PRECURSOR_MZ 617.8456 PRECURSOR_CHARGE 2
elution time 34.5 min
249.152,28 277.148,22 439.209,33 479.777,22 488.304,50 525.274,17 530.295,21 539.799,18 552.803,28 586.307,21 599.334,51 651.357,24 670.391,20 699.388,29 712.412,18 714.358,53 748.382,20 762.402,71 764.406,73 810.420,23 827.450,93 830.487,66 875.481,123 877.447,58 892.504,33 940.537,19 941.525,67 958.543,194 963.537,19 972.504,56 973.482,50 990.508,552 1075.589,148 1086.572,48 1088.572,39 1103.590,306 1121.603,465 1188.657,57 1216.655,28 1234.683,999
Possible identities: {"IYQRWKDLL": "near certain"}
PTMs: none
Calculated monoisotopic mass: 1233.6870 Da
Share of listed intensity explained: 78%
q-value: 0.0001
Protein match: Sterile alpha motif domain-containing protein 9-like (SAMD9L, Q8IVG5)
Position in protein: 586-594
Taxon: Homo sapiens
Precursor neutral mass: 1233.677 Da
Stretches of unproven order: R4-W5
Explained peaks: 488.304 = y4+ | 830.487 = y6+ | 958.543 = y7+ | 479.777 = y7++ | 1121.603 = y8+ | 875.481 = b6+ | 990.508 = b7+ | 1103.590 = b8+ | 940.537 = y7-H2O+ | 972.504 = b7-H2O+ | 973.482 = b7-NH3+ | 1086.572 = b8-NH3+ | 1075.589 = a8+ | 1234.683 = prec+ | 586.307 = int(RWKD) | 599.334 = int(QRWK)

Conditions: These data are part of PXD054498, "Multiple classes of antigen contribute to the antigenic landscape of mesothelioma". The material is from Homo sapiens. Sample conditions: material: pleural effusion cells; clinical group: epithelioid malignant pleural mesothelioma; extract: HLA class I peptides (W6/32 immunoprecipitation). Digestion protocol: none (no protease). Mass spectrometer: Bruker Daltonics timsTOF series.